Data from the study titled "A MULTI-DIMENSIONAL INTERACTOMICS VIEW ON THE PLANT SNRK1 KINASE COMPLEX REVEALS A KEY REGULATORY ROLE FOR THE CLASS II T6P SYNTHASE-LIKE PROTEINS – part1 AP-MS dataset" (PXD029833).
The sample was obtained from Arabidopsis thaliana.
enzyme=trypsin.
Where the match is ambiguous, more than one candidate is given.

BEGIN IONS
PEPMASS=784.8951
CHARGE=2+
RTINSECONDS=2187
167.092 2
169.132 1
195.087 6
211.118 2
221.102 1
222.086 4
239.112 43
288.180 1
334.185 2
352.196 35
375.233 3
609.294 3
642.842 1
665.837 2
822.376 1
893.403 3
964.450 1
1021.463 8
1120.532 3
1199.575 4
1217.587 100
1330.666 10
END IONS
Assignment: THIPVGAASMNDISR
P(correct): 99%
Molecular formula: C65H109N21O22S; Calculated monoisotopic mass: 1567.7777 Da; Precursor error: -1.3 ppm; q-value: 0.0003; Measured neutral mass: 1567.776 Da; Residues the ladder does not order: T1-H2, S9-D12, I13-R15
Peak annotations:
a2: 211.118
b2-H2O: 221.102
b2: 239.112
b3-H2O: 334.185
b3: 352.196
y3: 375.233
y12++: 609.294
y13++: 665.837
y7: 822.376
y8: 893.403
y9: 964.450
y10: 1021.463
y11: 1120.532
y12-H2O: 1199.575
y12: 1217.587
y13: 1330.666